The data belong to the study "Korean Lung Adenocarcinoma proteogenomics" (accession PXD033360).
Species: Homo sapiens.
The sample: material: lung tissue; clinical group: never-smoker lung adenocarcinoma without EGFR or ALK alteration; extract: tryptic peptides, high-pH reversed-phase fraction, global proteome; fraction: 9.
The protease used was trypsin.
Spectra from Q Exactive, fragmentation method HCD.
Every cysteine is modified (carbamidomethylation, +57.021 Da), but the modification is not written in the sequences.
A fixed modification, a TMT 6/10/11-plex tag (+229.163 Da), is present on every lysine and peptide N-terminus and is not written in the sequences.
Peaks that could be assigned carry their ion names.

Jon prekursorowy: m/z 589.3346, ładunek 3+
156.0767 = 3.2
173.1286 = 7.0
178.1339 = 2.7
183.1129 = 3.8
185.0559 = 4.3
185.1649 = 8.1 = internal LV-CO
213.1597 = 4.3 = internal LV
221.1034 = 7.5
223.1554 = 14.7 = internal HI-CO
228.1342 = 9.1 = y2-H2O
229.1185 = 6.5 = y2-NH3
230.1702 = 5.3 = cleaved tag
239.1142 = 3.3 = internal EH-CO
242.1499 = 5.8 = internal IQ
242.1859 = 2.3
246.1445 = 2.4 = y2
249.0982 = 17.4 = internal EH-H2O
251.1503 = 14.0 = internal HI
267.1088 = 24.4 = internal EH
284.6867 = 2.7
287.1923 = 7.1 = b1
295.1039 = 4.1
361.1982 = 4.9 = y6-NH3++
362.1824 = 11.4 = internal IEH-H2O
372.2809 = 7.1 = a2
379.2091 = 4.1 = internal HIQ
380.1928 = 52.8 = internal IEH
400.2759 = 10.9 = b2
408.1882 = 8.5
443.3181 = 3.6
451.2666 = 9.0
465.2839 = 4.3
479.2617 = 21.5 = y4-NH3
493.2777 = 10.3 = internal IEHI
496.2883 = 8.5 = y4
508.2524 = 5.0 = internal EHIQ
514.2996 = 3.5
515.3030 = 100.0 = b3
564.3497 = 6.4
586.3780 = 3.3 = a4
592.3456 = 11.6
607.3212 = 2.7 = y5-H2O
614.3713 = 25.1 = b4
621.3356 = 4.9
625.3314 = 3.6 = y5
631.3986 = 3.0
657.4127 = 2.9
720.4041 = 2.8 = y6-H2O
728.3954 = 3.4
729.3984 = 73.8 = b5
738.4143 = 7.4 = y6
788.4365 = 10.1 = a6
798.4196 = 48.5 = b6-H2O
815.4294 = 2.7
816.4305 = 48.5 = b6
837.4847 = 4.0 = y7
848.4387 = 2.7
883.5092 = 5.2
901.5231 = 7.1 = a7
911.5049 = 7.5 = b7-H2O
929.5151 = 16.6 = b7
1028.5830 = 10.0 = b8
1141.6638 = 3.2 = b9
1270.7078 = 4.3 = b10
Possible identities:
  GLDVDSLVIEHIQV - near certain
Mods: only the fixed ones; Molecular formula: C76[13C]4H133N18[15N]O25; Monoisotopic mass: 1764.9825 Da; Error: -0.3 ppm; Protein match: Large ribosomal subunit protein uL22 (RPL17, P18621); Residues: 106-119; Observed mass: 1764.982 Da; Peptide ends: one end was not made by the enzyme; Order taken from the database: H11-I12, Q13-V14